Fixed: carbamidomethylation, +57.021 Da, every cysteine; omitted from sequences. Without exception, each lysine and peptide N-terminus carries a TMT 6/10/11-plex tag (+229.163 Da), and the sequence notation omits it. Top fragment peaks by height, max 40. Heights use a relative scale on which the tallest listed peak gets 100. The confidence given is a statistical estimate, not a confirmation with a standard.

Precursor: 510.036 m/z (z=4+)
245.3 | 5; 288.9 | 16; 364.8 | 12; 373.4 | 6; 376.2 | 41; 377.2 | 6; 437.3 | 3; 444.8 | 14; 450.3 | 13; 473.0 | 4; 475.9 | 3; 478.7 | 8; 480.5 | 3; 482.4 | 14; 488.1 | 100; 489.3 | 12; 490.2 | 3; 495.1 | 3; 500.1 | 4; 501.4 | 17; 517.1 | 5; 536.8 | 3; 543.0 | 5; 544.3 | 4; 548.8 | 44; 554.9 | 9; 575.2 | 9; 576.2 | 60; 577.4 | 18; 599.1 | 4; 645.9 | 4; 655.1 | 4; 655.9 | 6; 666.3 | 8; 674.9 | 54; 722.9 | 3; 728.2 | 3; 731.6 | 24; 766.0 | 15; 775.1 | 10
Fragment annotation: 245.3 y2 2+, 288.9 y3 2+, 364.8 b5 2+, 376.2 y1, 377.2 y1 isotope, 444.8 b6 2+, 475.9 y6 2+, 544.3 b8 2+, 575.2 y8 2+, 576.2 y3, 577.4 y3 isotope, 599.1 b4, 674.9 b10 2+, 728.2 b5, 731.6 b11 2+, 766.0 b12-H2O 2+, 775.1 b12 2+
Call: AIANECQANFISIK, 0.99
PTMs: only the fixed ones | Molecular formula: C84[13C]8H151N21[15N]2O26S | Calculated monoisotopic mass: 2036.1130 Da | Backbone bonds with an ion: 8 of 13 | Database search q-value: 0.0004 | From protein: Transitional endoplasmic reticulum ATPase (Vcp, Q01853) | Observed mass: 2036.115 Da

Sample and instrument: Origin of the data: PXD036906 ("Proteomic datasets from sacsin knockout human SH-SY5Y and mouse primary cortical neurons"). This sample is of Mus musculus origin. The digestion used trypsin. Precursors were fragmented using CID. MS2 resolution: low (0.5 m/z tolerance).